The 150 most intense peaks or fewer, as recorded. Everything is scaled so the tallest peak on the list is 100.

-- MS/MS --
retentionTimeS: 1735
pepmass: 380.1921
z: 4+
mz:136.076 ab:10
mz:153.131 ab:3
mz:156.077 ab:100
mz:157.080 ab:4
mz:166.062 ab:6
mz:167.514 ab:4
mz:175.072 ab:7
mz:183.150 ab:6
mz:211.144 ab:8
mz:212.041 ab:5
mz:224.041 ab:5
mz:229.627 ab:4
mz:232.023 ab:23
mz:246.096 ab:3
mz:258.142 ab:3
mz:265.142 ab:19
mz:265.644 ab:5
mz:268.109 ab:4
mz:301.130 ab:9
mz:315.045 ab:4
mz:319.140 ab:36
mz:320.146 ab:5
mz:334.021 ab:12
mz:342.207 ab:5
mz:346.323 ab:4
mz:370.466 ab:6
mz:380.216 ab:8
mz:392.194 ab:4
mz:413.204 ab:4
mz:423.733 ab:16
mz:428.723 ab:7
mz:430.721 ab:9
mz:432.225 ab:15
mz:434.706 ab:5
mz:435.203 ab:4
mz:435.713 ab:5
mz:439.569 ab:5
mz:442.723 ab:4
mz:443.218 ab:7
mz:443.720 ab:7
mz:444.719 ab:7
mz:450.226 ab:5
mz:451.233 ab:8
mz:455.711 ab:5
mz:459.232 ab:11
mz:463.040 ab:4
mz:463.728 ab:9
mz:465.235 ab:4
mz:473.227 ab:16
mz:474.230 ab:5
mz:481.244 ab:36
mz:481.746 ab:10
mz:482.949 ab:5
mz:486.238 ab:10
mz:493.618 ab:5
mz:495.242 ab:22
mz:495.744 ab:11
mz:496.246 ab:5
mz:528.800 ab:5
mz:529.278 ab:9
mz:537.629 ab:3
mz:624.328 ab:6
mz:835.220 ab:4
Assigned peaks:
mz,ion
136.076,imm Y
156.077,y(1)
157.080,y(1) iso1
175.072,a(2)
183.150,internal PL-CO
211.144,internal PL
265.142,y(4)(2+)
265.644,y(4)(2+) iso1
301.130,y(2)-H2O
319.140,y(2)
320.146,y(2) iso1
432.225,y(3)
435.713,b(8)-H2O(2+)
444.719,b(8)(2+)
486.238,b(9)-H2O(2+)
495.242,b(9)(2+)
495.744,b(9)(2+) iso1
496.246,b(9)(2+) iso2
529.278,y(4)
Top candidate: DSNSRRATTPLYH, probability 0.90
Molecular formula: C63H100N22O22
Monoisotopic mass: 1516.7383 Da
Error: +0.7 ppm
Explained intensity: 49%
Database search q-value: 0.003
Peptide ends: one end was not made by the enzyme
Residues the ladder does not order: D1-T8

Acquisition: Digested with Asp-N. MS/MS on Orbitrap Exploris 480, fragmentation by HCD.